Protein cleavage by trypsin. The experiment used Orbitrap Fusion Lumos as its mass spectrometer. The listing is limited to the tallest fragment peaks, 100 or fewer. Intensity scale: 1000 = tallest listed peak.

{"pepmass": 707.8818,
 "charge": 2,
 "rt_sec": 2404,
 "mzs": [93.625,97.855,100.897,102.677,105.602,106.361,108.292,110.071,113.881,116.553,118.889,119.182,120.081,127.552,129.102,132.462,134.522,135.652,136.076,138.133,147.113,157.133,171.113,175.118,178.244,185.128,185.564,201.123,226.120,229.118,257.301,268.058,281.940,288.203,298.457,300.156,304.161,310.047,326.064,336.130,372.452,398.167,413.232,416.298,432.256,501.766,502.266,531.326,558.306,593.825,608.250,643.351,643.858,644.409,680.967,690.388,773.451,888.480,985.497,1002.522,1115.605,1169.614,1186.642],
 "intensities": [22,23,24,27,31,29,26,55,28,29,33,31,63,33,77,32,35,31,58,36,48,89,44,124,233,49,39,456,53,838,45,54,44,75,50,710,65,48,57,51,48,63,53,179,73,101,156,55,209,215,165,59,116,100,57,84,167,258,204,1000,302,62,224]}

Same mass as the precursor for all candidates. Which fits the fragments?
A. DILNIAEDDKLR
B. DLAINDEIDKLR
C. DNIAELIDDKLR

B fits best.

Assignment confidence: 99%
Peaks accounted for:
mz,ion
157.13,int(LA-CO)
175.12,y1
185.13,int(LA)
201.12,a2
229.12,b2
288.20,y2
300.16,b3
416.30,y3
501.77,y8++
531.33,y4
558.31,y9++
593.83,y10++
644.41,y5
773.45,y6
888.48,y7
985.50,y8-NH3
1002.52,y8
1115.61,y9
1169.61,y10-NH3
1186.64,y10